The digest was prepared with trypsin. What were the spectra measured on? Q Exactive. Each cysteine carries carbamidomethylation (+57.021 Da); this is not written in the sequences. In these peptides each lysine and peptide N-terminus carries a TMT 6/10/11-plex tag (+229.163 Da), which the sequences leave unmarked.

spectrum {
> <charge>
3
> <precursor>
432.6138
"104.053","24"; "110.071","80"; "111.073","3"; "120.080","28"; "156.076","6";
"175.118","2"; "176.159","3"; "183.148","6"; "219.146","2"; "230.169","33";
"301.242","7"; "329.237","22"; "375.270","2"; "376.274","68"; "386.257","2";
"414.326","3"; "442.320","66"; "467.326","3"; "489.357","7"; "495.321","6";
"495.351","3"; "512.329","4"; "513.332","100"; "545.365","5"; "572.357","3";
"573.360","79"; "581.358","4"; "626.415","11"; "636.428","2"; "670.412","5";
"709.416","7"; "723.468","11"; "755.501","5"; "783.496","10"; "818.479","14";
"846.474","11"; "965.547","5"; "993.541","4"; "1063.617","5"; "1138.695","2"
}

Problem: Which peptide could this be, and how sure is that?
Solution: VLMPLHK (confident, 99%)

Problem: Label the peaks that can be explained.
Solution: y2 (513.332); imm(H) (110.071); b3 (573.360); y1 (376.274); b2 (442.320); tag ion (230.169); imm(M) (104.053); b1 (329.237); y4 (723.468); y3 (626.415); b5 (783.496); a1 (301.242); y2-H2O (495.321); a3 (545.365); a5 (755.501); b4 (670.412); a2 (414.326); imm(H) isotope (111.073)

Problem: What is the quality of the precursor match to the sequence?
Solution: Calculated m/z 432.6140 implies an error of -0.4 ppm.

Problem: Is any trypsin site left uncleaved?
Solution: The peptide contains none.